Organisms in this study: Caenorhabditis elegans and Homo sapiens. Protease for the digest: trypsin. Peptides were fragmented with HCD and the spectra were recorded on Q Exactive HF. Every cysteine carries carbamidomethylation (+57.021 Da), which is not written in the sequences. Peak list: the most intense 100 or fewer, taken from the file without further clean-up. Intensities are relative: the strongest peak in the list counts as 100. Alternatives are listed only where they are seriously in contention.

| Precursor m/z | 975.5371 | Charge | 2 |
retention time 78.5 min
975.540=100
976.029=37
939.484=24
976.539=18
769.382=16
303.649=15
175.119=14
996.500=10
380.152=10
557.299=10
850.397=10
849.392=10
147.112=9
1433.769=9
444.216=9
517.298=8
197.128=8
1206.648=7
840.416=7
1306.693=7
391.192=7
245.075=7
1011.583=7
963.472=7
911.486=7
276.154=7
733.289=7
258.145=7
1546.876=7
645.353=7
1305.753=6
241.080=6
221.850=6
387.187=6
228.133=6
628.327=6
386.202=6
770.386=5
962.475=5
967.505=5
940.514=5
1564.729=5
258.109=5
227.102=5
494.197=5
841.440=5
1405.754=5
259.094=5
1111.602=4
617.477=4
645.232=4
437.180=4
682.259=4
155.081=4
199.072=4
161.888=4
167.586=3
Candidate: RSAELPDAVGPIVQLQEK, 0.99
Mods: none | Formula: C85H144N24O28 | Calculated monoisotopic mass: 1949.0582 Da | Precursor mass error: +0.7 ppm | Bond coverage: 12 of 17 | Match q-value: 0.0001 | Observed mass: 1949.060 Da
Annotated peaks: 147.112 (y1) | 155.081 (GP internal) | 228.133 (VQ internal) | 258.109 (QE internal) | 258.145 (y2-18) | 276.154 (y2) | 386.202 (y3-18) | 387.187 (y3-17) | 444.216 (b4) | 517.298 (y4) | 557.299 (b5) | 628.327 (y5-17) | 645.353 (y5) | 769.382 (b7) | 770.386 (b7 isotope) | 840.416 (b8) | 911.486 (a9) | 939.484 (b9) | 996.500 (b10) | 1011.583 (y9) | 1206.648 (b12) | 1433.769 (b14) | 1546.876 (b15)